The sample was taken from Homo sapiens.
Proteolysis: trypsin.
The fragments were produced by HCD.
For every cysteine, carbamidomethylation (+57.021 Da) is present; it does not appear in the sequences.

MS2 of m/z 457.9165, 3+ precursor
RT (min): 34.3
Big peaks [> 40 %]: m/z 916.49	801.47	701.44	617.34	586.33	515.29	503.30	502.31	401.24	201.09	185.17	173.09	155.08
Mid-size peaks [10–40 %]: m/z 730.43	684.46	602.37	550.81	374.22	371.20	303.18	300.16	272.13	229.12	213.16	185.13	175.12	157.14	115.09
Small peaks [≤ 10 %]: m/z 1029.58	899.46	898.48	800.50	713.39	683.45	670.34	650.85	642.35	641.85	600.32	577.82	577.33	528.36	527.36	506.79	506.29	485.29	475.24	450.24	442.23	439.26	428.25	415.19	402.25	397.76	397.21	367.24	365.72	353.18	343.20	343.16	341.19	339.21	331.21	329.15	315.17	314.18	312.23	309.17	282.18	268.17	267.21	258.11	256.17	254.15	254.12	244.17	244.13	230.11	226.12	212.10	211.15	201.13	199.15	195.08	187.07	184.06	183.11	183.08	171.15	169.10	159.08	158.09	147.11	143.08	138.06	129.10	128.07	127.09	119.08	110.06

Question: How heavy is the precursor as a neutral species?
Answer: Neutral mass: 1370.728 Da; formula: (m/z − 1.00728) × 3.

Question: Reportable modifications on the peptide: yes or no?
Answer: None to report.

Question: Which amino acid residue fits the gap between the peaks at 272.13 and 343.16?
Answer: A gap of 71.03 fits alanine (A), residue mass 71.04.

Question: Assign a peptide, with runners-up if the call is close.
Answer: AEAALDALDKAQR, 99%

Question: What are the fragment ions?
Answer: internal AA-CO at 115.09, internal AA at 143.08, internal AL-CO at 157.14, y1-NH3 at 158.09, internal DA-CO at 159.08, a2 at 173.09, y1 at 175.12, b2-H2O at 183.08, internal AL at 185.13, internal DA at 187.07, b2 at 201.09, internal LD-CO at 201.13, internal LD at 229.12, a3 at 244.13, b3-H2O at 254.12, internal AAL at 256.17, b3 at 272.13, internal ALD at 300.16, y2 at 303.18, y5++ at 309.17, a4 at 315.17, b4 at 343.16, y6++ at 365.72, internal AALD at 371.20, y3 at 374.22, y7++ at 401.24, internal DALD at 415.19, internal ALDK at 428.25, y8-NH3++ at 450.24, y4-NH3 at 485.29, y4 at 502.31, y9-H2O++ at 506.29, y9-H2O++ 13C at 506.79, y9++ at 515.29, y10++ at 550.81, y11-H2O++ at 577.33, y11-NH3++ at 577.82, y11++ at 586.33, y5-NH3 at 600.32, y5 at 617.34, y12-H2O++ at 641.85, y12-H2O++ 13C at 642.35, y12++ at 650.85, y6-NH3 at 713.39, y6 at 730.43, y7 at 801.47, y8-H2O at 898.48, y8-NH3 at 899.46, y8 at 916.49, y9 at 1029.58